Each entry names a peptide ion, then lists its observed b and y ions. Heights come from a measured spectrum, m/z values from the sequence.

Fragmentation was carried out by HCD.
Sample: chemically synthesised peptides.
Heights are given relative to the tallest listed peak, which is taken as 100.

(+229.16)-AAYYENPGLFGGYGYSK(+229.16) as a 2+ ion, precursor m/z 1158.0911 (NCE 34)
(301.207, 46) [b1]
(372.244, 69) [b2]
(376.276, 33) [y1]
(463.308, 40) [y2]
(535.308, 81) [b3]
(626.371, 14) [y3]
(683.393, 42) [y4]
(687.866, 11) [y11^2]
(698.371, 47) [b4]
(744.888, 1) [y12^2]
(827.414, 78) [b5]
(846.456, 14) [y5]
(903.477, 20) [y6]
(941.457, 100) [b6]
(960.499, 57) [y7]
(1038.509, 5) [b7]
(1095.531, 16) [b8]
(1107.567, 42) [y8]
(1208.615, 18) [b9]
(1220.651, 10) [y9]
(1277.673, 10) [y10]
(1355.683, 10) [b10]
(1374.725, 60) [y11]
(1412.705, 3) [b11]
(1469.726, 3) [b12]
(1488.768, 14) [y12]
(1617.811, 5) [y13]
(1632.790, 2) [b13]
(1689.811, 1) [b14]
(1780.874, 3) [y14]

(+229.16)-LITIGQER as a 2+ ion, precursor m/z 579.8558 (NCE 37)
(175.119, 100) [y1]
(304.162, 7) [y2]
(343.254, 85) [b1]
(432.220, 3) [y3]
(456.338, 50) [b2]
(489.242, 19) [y4]
(557.386, 83) [b3]
(602.326, 17) [y5]
(670.470, 36) [b4]
(703.373, 48) [y6]
(727.492, 38) [b5]
(816.457, 67) [y7]
(855.550, 26) [b6]
(984.593, 24) [b7]

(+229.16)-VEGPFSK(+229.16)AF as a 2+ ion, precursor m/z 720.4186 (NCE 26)
(329.239, 45) [b1]
(458.281, 72) [b2]
(515.303, 19) [b3]
(594.381, 7) [y3]
(602.361, 52) [b7^2]
(637.879, 100) [b8^2]
(681.413, 12) [y4]
(759.424, 9) [b5]
(846.456, 7) [b6]
(925.534, 28) [y6]
(982.556, 90) [y7]
(1111.599, 74) [y8]

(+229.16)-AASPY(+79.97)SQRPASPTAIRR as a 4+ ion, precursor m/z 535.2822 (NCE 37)
(166.114, 2) [y2^2]
(175.119, 80) [y1]
(222.656, 6) [y3^2]
(258.174, 8) [y4^2]
(301.207, 17) [b1]
(308.698, 1) [y5^2]
(323.526, 8) [y9^3]
(331.220, 7) [y2]
(357.224, 27) [y6^2]
(372.244, 34) [b2]
(375.560, 7) [y10^3]
(400.741, 10) [y7^2]
(418.246, 6) [y11^3]
(436.259, 8) [y8^2]
(444.304, 10) [y3]
(447.257, 6) [y12^3]
(459.276, 100) [b3]
(484.785, 96) [y9^2]
(560.617, 38) [y14^3]
(562.836, 1) [y10^2]
(585.779, 36) [b8^2]
(589.628, 19) [y15^3]
(613.307, 7) [y16^3]
(616.389, 8) [y5]
(626.865, 2) [y11^2]
(655.337, 23) [b16^3]
(669.824, 13) [b10^2]
(713.340, 20) [b11^2]
(713.442, 2) [y6]
(799.359, 7) [b5]
(812.390, 2) [b13^2]
(840.422, 17) [y14^2]
(871.511, 2) [y8]
(883.939, 8) [y15^2]
(886.391, 2) [b6]
(904.451, 4) [b15^2]
(919.457, 8) [y16^2]
(1014.450, 1) [b7]

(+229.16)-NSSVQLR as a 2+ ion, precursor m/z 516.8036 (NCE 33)
(175.119, 96) [y1]
(288.203, 6) [y2]
(344.213, 19) [b1]
(345.201, 13) [y6^2]
(416.262, 7) [y3]
(431.245, 10) [b2]
(515.330, 4) [y4]
(518.277, 44) [b3]
(602.362, 10) [y5]
(617.346, 67) [b4]
(689.394, 28) [y6]
(745.404, 100) [b5]
(858.488, 33) [b6]

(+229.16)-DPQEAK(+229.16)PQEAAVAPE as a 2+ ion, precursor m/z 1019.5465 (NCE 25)
(245.113, 7) [y2]
(316.150, 3) [y3]
(345.197, 12) [b1]
(699.351, 2) [b4]
(741.404, 4) [b9^2]
(776.922, 5) [b10^2]
(812.441, 14) [b11^2]
(847.452, 2) [y14^2]
(861.975, 50) [b12^2]
(897.494, 100) [b13^2]
(911.447, 2) [y9]
(946.020, 1) [b14^2]
(1127.646, 3) [b6]